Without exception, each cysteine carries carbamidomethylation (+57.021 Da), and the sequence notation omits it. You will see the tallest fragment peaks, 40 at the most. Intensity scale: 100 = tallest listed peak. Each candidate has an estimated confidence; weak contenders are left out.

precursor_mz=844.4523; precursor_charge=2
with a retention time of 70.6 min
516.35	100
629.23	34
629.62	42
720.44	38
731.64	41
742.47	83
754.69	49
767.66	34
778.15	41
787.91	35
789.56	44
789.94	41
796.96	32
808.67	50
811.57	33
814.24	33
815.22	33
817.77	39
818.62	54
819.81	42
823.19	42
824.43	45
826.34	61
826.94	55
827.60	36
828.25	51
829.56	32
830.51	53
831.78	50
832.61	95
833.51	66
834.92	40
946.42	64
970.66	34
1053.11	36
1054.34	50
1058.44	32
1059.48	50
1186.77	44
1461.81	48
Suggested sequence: LLDCSEDILLNLAAK, 0.99
Calculated monoisotopic mass: 1686.8862 Da
Mass error: +2.3 ppm
Explained intensity: 29%
Cleavages seen: 7 of 14
Precursor neutral mass: 1686.890 Da
Stretches of unproven order: D3-C4, S5-E6, D7-I8, N11-K15
Peak labels:
516.35,y5
629.62,y6
742.47,y7
970.66,y9
1186.77,y11
1461.81,y13
731.64,y13 2+
787.91,y14 2+
946.42,b8
1059.48,b9

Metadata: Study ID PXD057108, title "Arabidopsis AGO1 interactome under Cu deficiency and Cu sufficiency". In terms of species, the sample is from Arabidopsis thaliana. Seedlings grown 12 days on Cu-sufficient or Cu-deficient plates; TST-AGO1 complexes purified on Strep-Tactin XT; short SDS-PAGE, in-gel trypsin digestion, C18 desalting; nanoLC C18 60 min gradient, Orbitrap Fusion positive DDA Top50 with CID ion-trap MS/MS. The sample: strain: Col-0; material: seedlings; time: 12 days growth; extract: Strep-Tactin affinity purification of TST-AGO1 complexes. Cleavage enzyme: trypsin. Instrument and fragmentation method: Orbitrap Fusion, CID. Fragment tolerance: 0.5 m/z.